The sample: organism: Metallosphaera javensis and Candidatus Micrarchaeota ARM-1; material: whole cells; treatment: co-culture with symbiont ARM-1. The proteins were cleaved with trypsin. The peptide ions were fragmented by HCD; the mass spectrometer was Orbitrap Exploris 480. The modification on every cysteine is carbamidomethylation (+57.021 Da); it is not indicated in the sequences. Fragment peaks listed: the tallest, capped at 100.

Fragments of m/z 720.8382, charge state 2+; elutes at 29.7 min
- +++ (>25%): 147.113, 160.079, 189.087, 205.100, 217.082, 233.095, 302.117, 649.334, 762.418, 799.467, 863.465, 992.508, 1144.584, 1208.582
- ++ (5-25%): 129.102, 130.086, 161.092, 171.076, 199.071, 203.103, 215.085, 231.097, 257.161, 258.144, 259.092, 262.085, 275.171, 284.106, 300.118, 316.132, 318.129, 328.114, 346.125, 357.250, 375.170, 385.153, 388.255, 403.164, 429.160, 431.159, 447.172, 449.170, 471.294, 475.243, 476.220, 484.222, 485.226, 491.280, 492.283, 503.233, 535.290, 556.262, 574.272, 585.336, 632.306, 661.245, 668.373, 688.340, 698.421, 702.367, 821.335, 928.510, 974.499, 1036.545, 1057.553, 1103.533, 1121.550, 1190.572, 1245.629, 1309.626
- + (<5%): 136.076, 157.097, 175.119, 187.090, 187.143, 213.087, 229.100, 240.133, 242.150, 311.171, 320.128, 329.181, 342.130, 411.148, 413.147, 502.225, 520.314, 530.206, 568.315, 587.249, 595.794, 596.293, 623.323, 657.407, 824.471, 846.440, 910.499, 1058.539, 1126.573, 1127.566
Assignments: no assignments
Candidates: unidentified